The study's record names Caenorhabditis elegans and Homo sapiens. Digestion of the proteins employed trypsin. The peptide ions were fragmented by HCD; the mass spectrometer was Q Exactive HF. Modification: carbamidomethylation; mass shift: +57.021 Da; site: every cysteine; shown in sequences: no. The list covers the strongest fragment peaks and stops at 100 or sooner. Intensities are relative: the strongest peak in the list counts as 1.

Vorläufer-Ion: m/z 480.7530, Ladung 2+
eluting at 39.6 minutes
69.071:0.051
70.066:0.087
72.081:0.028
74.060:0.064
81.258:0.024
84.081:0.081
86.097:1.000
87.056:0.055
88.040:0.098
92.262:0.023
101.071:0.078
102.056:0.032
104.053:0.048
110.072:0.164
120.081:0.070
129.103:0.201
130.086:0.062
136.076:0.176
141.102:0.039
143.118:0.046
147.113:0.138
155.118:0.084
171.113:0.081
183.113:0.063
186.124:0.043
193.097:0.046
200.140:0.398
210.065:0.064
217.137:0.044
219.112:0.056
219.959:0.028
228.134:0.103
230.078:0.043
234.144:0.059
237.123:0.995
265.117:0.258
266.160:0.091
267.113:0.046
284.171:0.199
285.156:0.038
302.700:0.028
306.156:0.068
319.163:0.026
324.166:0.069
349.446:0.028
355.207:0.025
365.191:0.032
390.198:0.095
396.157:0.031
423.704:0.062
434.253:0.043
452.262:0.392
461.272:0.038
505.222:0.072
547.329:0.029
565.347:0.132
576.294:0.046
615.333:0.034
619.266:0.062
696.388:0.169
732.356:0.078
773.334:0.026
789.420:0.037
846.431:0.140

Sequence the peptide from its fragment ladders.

Precursor at m/z 480.7530 and 2+, hence neutral mass 959.491 Da.

y ions, from the C-terminus, starting at water plus a proton (19.018):
y1 147.113: +128.095 = K
y2 284.171: +137.058 = H
y3 355.207: +71.036 = A
y4 452.262: +97.055 = P
y5 565.347: +113.085 = L/I
y6 696.388: +131.041 = M
Remainder from the last y ion to MH+: 264.11 = possibly T + Y

In the b series, reading runs from the N-terminus and begins at a proton (1.007):
b2 265.117: +264.110 = possibly T + Y
b3 396.157: +131.040 = M

So far the sequence reads [264.110 Da]MLPAHK, with masses in place of the unread parts. Any L could be I.

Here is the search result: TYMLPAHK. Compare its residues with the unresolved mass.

- TY: calculated 264.111, observed 264.110
Its calculated mass is 959.490 Da, and the precursor gives 959.491.

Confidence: high
Ion assignments:
m/z 70.066: Imm-P
m/z 74.060: a(1)
m/z 84.081: Imm-K-NH3
m/z 86.097: Imm-L/I
m/z 104.053: Imm-M
m/z 110.072: Imm-H
m/z 129.103: y(1)-H2O
m/z 130.086: y(1)-NH3
m/z 136.076: Imm-Y
m/z 147.113: y(1)
m/z 237.123: a(2)
m/z 265.117: b(2)
m/z 266.160: y(2)-H2O
m/z 284.171: y(2)
m/z 306.156: internal PAH
m/z 355.207: y(3)
m/z 396.157: b(3)
m/z 434.253: y(4)-H2O
m/z 452.262: y(4)
m/z 565.347: y(5)
m/z 696.388: y(6)